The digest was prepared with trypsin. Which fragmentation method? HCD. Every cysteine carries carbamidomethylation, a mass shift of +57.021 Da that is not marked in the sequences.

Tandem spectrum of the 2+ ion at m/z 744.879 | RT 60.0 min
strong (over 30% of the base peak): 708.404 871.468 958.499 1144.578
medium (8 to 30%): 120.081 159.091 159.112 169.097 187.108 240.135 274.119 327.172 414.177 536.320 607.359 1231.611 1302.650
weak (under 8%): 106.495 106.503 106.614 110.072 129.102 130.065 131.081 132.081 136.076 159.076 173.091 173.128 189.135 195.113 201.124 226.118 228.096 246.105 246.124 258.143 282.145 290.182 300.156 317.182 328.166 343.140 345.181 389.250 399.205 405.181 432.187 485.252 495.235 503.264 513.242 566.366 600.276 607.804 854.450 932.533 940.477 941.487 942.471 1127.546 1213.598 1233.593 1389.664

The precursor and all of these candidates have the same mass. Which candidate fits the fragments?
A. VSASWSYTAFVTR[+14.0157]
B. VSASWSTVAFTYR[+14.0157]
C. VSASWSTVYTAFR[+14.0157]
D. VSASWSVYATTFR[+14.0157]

The answer is A.

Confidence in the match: 0.99
Ion assignments: 120.081 imm. F; 131.081 int(SA-CO); 136.076 imm. Y; 159.076 int(SA); 159.091 imm. W; 159.112 a_2+; 169.097 b_2-H2O+; 173.091 int(TA); 173.128 int(VT-CO); 187.108 b_2+; 189.135 y_1+; 201.124 int(VT); 240.135 b_3-H2O+; 246.124 int(SW-CO); 258.143 b_3+; 274.119 int(SW); 290.182 y_2+; 317.182 a_4+; 345.181 b_4+; 389.250 y_3+; 432.187 int(SASW); 513.242 b_5-H2O+; 536.320 y_4+; 600.276 b_6-H2O+; 607.359 y_5+; 708.404 y_6+; 871.468 y_7+; 958.499 y_8+; 1127.546 y_9-NH3+; 1144.578 y_9+; 1213.598 y_10-H2O+; 1231.611 y_10+; 1302.650 y_11+